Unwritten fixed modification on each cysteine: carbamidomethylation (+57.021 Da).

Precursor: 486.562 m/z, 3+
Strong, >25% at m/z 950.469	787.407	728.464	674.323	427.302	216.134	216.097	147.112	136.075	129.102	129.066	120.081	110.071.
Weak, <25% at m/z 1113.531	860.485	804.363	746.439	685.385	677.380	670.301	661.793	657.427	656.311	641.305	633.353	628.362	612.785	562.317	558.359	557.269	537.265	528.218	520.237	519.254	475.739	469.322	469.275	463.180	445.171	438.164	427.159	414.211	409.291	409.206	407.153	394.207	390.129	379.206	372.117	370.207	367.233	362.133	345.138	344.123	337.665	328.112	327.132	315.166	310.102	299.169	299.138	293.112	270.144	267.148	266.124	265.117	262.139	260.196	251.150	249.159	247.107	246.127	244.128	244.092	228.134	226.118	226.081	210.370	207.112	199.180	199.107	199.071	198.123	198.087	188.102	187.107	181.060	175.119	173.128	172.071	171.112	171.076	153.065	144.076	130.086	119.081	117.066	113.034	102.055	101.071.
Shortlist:
  TNEYYLHQFDK (0.99)
Modifications: none; Elemental formula: C67H92N16O21; Protein: Neutral and basic amino acid transport protein rBAT-like (LOC116304662, A0A6P8ITS1); Observed mass: 1456.664 Da; Termini: one end was not made by the enzyme
Peak identities:
* 101.071 = immonium Q
* 102.055 = immonium E
* 110.071 = immonium H
* 120.081 = immonium F
* 129.102 = y1-H2O
* 130.086 = y1-NH3
* 136.075 = immonium Y
* 147.112 = y1
* 188.102 = a2
* 198.087 = b2-H2O
* 199.071 = b2-NH3
* 216.097 = b2
* 226.081 = int(NE-H2O)
* 244.092 = int(NE)
* 244.128 = y2-H2O
* 251.150 = int(LH)
* 262.139 = y2
* 265.117 = int(EY-CO)
* 266.124 = int(HQ)
* 293.112 = int(EY)
* 327.132 = b3-H2O
* 328.112 = b3-NH3
* 337.665 = y5 2+
* 345.138 = b3
* 379.206 = int(LHQ)
* 394.207 = y6 2+
* 407.153 = int(NEY)
* 409.206 = y3
* 414.211 = int(YLH)
* 475.739 = y7 2+
* 519.254 = y4-H2O
* 520.237 = y4-NH3
* 528.218 = int(HQFD)
* 537.265 = y4
* 557.269 = y8 2+
* 612.785 = y9-H2O 2+
* 656.311 = y5-H2O
* 670.301 = y10-NH3 2+
* 674.323 = y5
* 787.407 = y6
* 950.469 = y7
* 1113.531 = y8

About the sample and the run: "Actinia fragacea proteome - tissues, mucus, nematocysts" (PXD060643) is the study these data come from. The sample analysed here came from Actinia fragacea. Digestion was done with trypsin. Data were collected on Q Exactive HF.